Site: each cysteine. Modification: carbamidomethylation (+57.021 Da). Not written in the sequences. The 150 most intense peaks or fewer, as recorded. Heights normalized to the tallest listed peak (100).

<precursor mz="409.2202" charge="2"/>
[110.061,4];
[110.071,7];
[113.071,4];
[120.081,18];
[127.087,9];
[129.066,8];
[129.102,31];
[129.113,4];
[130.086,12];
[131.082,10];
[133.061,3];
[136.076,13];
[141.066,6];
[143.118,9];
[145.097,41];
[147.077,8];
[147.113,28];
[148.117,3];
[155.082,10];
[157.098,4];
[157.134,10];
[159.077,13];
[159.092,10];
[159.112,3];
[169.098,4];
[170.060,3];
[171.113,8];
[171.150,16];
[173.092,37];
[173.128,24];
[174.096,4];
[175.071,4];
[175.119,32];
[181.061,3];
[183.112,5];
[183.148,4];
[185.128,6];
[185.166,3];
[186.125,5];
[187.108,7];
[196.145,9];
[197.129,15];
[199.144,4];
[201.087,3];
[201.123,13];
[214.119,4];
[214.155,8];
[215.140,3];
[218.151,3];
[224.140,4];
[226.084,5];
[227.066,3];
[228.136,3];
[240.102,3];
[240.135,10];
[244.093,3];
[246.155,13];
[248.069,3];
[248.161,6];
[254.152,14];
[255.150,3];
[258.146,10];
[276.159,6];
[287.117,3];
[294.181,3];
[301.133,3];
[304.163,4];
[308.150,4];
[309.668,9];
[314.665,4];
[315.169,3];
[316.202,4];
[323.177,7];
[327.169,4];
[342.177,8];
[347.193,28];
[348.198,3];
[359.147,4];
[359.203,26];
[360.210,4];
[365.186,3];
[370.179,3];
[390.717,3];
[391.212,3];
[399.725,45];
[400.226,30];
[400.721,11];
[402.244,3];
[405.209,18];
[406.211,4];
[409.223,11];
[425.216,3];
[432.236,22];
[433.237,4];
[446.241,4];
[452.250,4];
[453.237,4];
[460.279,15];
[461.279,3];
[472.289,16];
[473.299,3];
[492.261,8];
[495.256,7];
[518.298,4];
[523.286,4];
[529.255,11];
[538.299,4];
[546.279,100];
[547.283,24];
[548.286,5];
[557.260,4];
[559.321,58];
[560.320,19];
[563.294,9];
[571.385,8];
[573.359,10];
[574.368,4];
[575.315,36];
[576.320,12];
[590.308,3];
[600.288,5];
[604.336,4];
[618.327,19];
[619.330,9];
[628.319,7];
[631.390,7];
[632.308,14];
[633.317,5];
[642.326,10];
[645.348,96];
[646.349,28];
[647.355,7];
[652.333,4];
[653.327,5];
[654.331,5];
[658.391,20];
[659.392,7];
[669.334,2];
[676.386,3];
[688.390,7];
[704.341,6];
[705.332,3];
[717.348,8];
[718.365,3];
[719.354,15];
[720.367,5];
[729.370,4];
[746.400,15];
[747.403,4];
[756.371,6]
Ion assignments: y1 +R = 175.119, y2 +A = 246.155, y3 +W = 432.236, y4 +N = 546.279, y5 +V = 645.348, y5(2+) = 323.177, y6 +T = 746.400, b2 +AT = 173.092, y4-NH3 = 529.255, y5-NH3 = 628.319, y5-NH3(2+) = 314.665, y6-NH3 = 729.370, y6-NH3(2+) = 365.186, b2-H2O = 155.082, b3-H2O = 254.152, a2 = 145.097, precursor(2+) = 409.223, int. TVN = 315.169, imm. R = 129.113, imm. W = 159.092, b2 13C = 174.096, y3 13C = 433.237, y4 13C = 547.283, y4 13C2 = 548.286, y5 13C = 646.349, y5 13C2 = 647.355, y6 13C = 747.403
Plausible peptides:
- ATVNWAR [0.99]
PTMs: none
Chemical formula: C36H56N12O10
Calculated monoisotopic mass: 816.4242 Da
Precursor mass error: +2.0 ppm
Bonds covered: 6 of 6
Protein match: Zinc finger protein-like 1 (Zfpl1, Q9DB43)
Residues: 123-129
Organism: Mus musculus
Neutral mass: 816.426 Da
Residues whose order the peaks leave open: none

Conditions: Organism(s): Mus musculus. The sample: material: primary myoblasts; genotype: floxed control (Tnf flox); time: 2 days differentiation; extract: cytoplasmic protein fraction. Peptides were produced with trypsin as the protease. For these measurements the instrument was Orbitrap Exploris 480 and fragmentation was done by HCD.